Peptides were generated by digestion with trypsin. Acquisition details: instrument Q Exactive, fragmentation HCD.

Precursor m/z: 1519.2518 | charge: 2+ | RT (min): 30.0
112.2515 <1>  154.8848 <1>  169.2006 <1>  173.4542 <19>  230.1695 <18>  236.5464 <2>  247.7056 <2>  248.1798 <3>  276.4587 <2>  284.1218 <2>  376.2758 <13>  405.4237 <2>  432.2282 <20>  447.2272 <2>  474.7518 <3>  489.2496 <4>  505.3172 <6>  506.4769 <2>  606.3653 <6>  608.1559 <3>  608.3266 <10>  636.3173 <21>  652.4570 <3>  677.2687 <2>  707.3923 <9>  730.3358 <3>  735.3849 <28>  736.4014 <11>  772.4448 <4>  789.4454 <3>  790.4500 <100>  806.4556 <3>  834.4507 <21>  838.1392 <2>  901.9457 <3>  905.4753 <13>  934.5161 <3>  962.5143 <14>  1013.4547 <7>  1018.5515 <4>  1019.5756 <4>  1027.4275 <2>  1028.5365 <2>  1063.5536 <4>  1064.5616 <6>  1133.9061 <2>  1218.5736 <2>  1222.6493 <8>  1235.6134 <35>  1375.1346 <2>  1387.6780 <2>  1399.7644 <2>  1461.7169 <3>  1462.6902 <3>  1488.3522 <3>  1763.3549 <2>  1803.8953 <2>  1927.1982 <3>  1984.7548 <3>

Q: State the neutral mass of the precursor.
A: The m/z less the proton mass (1.00728), all multiplied by 2, is 3036.489 Da.

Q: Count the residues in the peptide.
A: Peptide length = 25 residues.

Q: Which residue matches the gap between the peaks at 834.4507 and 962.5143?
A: gap=128.0636; residue=glutamine (Q); residue mass=128.0586

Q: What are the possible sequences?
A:
1) [TMT6plex]-SDGFVVQTGDPEGPAEGFIDPSTEK[TMT6plex] (high, 99%)

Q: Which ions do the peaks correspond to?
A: 230.1695 intact tag | 284.1218 int PEG | 376.2758 y(1) | 432.2282 b(2) | 489.2496 b(3) | 505.3172 y(2) | 606.3653 y(3) | 608.3266 a(4) | 636.3173 b(4) | 707.3923 a(5) | 735.3849 b(5) | 772.4448 y(5)-H2O | 790.4500 y(5) | 806.4556 a(6) | 834.4507 b(6) | 901.9457 y(15)^2 | 905.4753 y(6) | 934.5161 a(7) | 962.5143 b(7) | 1018.5515 y(7) | 1063.5536 b(8) | 1218.5736 b(10)-NH3 | 1222.6493 y(9) | 1235.6134 b(10)

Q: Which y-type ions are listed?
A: y1, y2, y3, y5, y6, y7, y9 and y15.